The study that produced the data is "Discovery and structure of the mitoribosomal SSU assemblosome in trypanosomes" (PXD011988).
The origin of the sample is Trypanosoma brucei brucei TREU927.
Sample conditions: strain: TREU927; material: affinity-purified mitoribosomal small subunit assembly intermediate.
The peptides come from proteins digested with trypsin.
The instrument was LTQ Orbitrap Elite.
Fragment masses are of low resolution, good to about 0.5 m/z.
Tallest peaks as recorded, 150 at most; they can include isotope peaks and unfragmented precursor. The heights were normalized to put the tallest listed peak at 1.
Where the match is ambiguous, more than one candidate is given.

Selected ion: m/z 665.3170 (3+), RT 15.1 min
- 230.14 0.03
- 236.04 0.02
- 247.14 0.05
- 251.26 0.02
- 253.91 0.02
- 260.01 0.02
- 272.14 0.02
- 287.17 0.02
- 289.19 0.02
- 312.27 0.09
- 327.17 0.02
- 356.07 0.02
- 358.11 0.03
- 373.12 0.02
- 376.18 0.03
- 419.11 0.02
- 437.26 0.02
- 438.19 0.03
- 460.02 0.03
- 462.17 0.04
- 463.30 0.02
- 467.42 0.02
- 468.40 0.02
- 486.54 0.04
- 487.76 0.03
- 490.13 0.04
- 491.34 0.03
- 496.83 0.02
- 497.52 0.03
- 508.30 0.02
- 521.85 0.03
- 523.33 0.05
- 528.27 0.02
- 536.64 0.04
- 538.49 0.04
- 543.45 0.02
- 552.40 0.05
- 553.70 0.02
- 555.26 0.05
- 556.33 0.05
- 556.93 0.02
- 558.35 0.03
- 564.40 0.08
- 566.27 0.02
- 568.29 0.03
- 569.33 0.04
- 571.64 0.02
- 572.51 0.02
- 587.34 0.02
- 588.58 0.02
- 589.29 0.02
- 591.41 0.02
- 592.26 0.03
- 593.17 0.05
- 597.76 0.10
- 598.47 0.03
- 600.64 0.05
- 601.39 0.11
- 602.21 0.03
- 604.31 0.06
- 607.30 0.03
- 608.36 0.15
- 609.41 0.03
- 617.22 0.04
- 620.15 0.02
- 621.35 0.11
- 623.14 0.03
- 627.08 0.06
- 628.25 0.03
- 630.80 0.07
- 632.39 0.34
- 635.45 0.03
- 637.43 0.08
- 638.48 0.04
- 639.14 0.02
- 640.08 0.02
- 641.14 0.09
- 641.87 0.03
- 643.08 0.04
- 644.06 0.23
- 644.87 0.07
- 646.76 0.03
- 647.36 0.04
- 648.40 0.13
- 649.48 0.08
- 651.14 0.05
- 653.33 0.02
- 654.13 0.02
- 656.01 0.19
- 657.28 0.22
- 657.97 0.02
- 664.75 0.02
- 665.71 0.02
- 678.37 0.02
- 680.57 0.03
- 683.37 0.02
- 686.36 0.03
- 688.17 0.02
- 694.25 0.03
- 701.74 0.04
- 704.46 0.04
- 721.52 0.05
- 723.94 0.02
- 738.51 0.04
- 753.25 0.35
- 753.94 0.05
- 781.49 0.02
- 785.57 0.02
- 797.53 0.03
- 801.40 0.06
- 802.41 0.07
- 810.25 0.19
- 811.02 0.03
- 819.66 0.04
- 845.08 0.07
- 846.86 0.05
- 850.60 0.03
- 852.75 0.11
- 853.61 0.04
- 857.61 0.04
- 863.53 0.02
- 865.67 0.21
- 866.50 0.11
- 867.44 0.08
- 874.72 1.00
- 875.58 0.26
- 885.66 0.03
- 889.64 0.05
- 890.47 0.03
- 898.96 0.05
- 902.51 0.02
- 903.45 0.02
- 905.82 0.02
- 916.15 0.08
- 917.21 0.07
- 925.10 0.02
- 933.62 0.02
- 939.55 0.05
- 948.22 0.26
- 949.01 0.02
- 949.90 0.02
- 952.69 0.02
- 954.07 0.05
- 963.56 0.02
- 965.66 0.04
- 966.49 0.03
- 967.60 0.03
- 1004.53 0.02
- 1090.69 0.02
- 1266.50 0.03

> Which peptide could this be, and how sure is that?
{"VM[+15.9949]ENPNVTKDELSASTDK": "almost certain"}

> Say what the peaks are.
y6	608.36
y7	721.52
y11 2+	597.76
y14 2+	753.25
y15 2+	810.25
y16 2+	874.72
y17 2+	948.22
y17 3+	632.39
b2	247.14
b3	376.18
b4	490.13
b5	587.34
b11 2+	637.43
y16-H2O 2+	865.67
y6 isotope	609.41

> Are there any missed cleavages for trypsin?
1 skipped, after K9.

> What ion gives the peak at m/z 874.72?
m/z 874.72 is assigned as y16 2+, that is, the last 16 residues (ENPNVTKDELSASTDK), charge 2+.